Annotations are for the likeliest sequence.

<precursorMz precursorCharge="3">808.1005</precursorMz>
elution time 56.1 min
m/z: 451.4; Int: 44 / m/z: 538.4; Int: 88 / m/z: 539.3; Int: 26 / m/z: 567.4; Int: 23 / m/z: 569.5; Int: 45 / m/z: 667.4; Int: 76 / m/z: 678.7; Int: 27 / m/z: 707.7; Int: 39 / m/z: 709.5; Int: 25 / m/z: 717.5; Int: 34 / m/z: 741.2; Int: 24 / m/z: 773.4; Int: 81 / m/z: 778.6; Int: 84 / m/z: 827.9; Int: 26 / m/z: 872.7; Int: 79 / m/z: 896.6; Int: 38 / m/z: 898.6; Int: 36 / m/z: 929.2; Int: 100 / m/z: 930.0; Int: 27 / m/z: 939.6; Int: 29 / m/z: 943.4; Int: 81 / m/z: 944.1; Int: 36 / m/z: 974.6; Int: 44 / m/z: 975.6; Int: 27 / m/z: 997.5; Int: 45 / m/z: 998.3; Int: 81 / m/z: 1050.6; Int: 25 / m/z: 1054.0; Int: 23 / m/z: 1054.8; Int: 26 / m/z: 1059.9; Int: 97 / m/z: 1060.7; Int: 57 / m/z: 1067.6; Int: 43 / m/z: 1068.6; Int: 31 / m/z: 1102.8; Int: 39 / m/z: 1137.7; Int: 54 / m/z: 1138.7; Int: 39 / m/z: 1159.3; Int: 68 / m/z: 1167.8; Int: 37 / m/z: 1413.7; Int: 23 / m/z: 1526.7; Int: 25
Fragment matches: [(451.4, "y1"), (538.4, "y2"), (667.4, "y3"), (896.6, "y5"), (717.5, "b4"), (1137.7, "b7"), (569.5, "b7²⁺"), (1413.7, "b9"), (707.7, "b9²⁺"), (1526.7, "b10"), (943.4, "b13²⁺"), (974.6, "b6 or y13²⁺"), (539.3, "y2 M+1")]
Sequence: [+304.2054]-GILEEQYFELTQESK[+304.2054] (99%)
Mods: an iTRAQ 8-plex tag on the N-terminus and an iTRAQ 8-plex tag on K15 | Formula: C95[13C]14H172N24[15N]2O35 | Monoisotopic mass: 2421.2889 Da | Error: -3.8 ppm | Explained intensity: 33% | Protein match: Rho-associated protein kinase 1 (Rock1, Q63644) | Observed mass: 2421.280 Da | Stretches of unproven order: G1-E4, E5-Y7, F8-E9, T11-Q12

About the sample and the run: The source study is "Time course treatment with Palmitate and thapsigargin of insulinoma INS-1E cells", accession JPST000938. Organism of origin: Rattus rattus. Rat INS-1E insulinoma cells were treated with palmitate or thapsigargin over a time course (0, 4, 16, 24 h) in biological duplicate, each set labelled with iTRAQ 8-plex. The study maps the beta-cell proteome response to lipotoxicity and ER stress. Digest: trypsin. Spectra from LTQ Orbitrap Velos, fragmentation method CID. The fragment scans are low resolution (about ±0.5 m/z).